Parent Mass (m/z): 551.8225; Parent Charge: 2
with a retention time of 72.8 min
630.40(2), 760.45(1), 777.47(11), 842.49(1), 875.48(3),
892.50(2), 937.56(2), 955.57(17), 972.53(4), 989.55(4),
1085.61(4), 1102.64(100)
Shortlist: {"LPDSVLRRF": "99%"}
Modifications: none; Chemical formula: C50H83N15O13; Calculated mass: 1101.6295 Da; Precursor mass error: +0.9 ppm; Intensity explained: 84%; Bonds covered: 4 of 8; Protein: Lipid droplet-regulating VLDL assembly factor AUP1 (AUP1, Q9Y679); Measured neutral mass: 1101.630 Da
Labelled peaks: 760.45 = y6-NH3, 777.47 = y6, 875.48 = y7-NH3, 892.50 = y7, 937.56 = b8, 972.53 = y8-NH3, 989.55 = y8, 1102.64 = prec

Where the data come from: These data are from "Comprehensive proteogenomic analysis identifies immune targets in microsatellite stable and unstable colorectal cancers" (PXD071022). Organism of origin: Homo sapiens. Experimental condition: material: primary tumor tissue (rectum); clinical group: rectum adenocarcinoma; extract: HLA class I peptides (W6/32 immunoprecipitation). No protease digestion was performed before the peptides were measured. Note that the instrument was Orbitrap Ascend.